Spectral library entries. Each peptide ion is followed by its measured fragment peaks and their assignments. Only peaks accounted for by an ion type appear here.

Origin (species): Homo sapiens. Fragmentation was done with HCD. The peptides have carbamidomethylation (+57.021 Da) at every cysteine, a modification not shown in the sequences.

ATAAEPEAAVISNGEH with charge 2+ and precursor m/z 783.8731
110.07[25] imm(H)
143.08[83] AA internal
145.10[29] a2+
155.08[101] b2-H2O+
156.08[84] y1+
173.09[73] b2+
199.11[53] EP-CO internal
201.09[101] AE internal
226.12[262] b3-H2O+
227.10[75] EP internal
244.13[225] b3+
272.12[149] AAE internal
287.17[79] a4+
297.16[34] b4-H2O+
298.14[79] AEP internal
315.17[242] b4+
342.14[48] y3+
369.18[76] AAEP internal
373.17[87] TAAE internal
416.21[79] a5+
426.20[129] b5-H2O+
444.21[140] b5+
456.18[58] y4+
468.25[90] PEAAV internal
525.21[23] y5-H2O+
526.19[27] y5-NH3+
543.22[287] y5+
553.26[14] y11-H2O++
562.27[204] y11++
581.33[59] PEAAVI internal
656.30[259] y6+
755.37[153] y7+
826.40[121] y8+
897.44[129] y9+
1026.49[55] y10+
1105.53[51] y11-H2O+
1106.51[96] y11-NH3+
1123.54[999] y11+
1234.57[48] y12-H2O+
1252.59[66] y12+
1323.62[38] y13+
Est. probability: 99%

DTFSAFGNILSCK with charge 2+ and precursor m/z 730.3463
120.08[999] imm(F)
129.10[39] y1-H2O+
130.09[37] y1-NH3+
147.11[90] y1+
189.09[173] a2+
199.07[105] b2-H2O+
207.11[64] FS-CO internal
217.08[245] b2+
217.10[69] FS-H2O internal
221.13[56] TF-CO internal
235.11[97] FS internal
248.07[44] SC internal
249.12[42] TF internal
285.15[50] GNI internal
288.13[109] FSA-H2O internal
289.13[31] y2-H2O+
306.14[43] FSA internal
307.14[184] y2+
319.14[52] FGN internal
336.15[26] a3+
346.14[272] b3-H2O+
364.15[64] b3+
394.17[481] y3+
432.23[35] FGNI internal
433.17[160] b4-H2O+
451.18[68] b4+
489.25[35] y4-H2O+
504.21[121] b5-H2O+
507.26[270] y4+
522.22[35] b5+
620.34[84] y5+
734.39[89] y6+
774.38[28] y7-NH3+
791.41[534] y7+
938.47[608] y8+
1009.51[331] y9+
1096.54[396] y10+
1243.61[77] y11+
Est. probability: 99%

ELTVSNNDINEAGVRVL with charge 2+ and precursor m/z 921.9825
215.14[365] a2+
243.13[196] b2+
326.17[820] b3-H2O+
344.18[340] b3+
387.27[598] y3+
425.24[178] b4-H2O+
431.15[122] SNND internal
543.36[605] y5+
614.40[482] y6+
743.43[216] y7+
857.48[709] y8+
970.56[183] y9+
1199.63[223] y11+
1400.71[999] y13+
Est. probability: 99%

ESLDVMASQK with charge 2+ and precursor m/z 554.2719
129.10[70] y1-H2O+
130.09[38] y1-NH3+
147.11[93] y1+
173.13[69] SL-CO internal
183.11[40] SL-H2O internal
187.11[83] DV-CO internal
189.09[123] a2+
199.07[222] b2-H2O+
201.12[52] SL internal
203.08[47] MA internal
215.10[43] DV internal
216.10[50] SQ internal
217.08[144] b2+
229.12[142] LD internal
231.12[24] VM internal
257.16[58] y2-H2O+
258.15[95] y2-NH3+
275.17[84] y2+
312.16[228] b3-H2O+
316.15[53] SLD internal
328.19[31] LDV internal
345.18[25] y3-NH3+
346.14[41] DVM internal
362.20[394] y3+
381.18[190] y7-NH3++
415.23[73] y4-H2O+
418.18[40] MASQ internal
427.18[661] b4-H2O+
433.24[506] y4+
445.19[38] b4+
526.25[140] b5-H2O+
546.28[42] y5-H2O+
547.26[46] y5-NH3+
564.28[999] y5+
645.34[19] y6-H2O+
663.35[479] y6+
760.36[49] y7-H2O+
778.38[680] y7+
891.46[231] y8+
978.50[58] y9+
Est. probability: 99%